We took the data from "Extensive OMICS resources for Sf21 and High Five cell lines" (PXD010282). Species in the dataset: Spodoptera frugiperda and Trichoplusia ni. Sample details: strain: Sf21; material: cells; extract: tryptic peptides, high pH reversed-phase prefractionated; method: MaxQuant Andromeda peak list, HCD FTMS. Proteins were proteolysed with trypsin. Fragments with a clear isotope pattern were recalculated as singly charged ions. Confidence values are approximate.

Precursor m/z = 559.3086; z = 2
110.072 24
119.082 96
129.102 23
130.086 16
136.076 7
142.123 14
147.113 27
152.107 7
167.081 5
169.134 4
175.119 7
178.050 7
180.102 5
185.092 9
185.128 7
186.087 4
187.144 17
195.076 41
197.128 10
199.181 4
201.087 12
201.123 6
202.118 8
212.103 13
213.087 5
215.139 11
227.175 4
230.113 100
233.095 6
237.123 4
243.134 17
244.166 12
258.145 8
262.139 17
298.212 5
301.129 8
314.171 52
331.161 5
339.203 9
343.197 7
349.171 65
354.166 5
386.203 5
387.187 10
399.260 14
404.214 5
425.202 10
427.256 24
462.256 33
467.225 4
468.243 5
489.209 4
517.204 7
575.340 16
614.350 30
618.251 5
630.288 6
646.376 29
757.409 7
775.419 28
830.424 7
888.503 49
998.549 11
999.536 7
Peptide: TQLEALISDK
Certainty: 99%
Next best: none
Formula: C48H84N12O18 | Calculated monoisotopic mass: 1116.6027 Da | Mass error: -0.0 ppm | Cleavages seen: 8 of 9 | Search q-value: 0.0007 | Precursor neutral mass: 1116.603 Da
Assigned peaks: {"129.102": "y1-H2O", "130.086": "y1-NH3", "147.113": "y1", "185.128": "int(AL)", "199.181": "int(LI-CO)", "201.087": "int(EA)", "201.123": "int(IS)", "202.118": "a2", "212.103": "b2-H2O", "213.087": "b2-NH3", "215.139": "int(LE-CO)", "227.175": "int(LI)", "230.113": "b2", "243.134": "int(LE)", "262.139": "y2", "298.212": "int(ALI)", "314.171": "int(LEA)", "331.161": "y3-H2O", "343.197": "b3", "349.171": "y3", "427.256": "int(LEAL)", "462.256": "y4", "575.340": "y5", "646.376": "y6", "757.409": "y7-H2O", "775.419": "y7", "888.503": "y8", "998.549": "y9-H2O", "999.536": "y9-NH3"}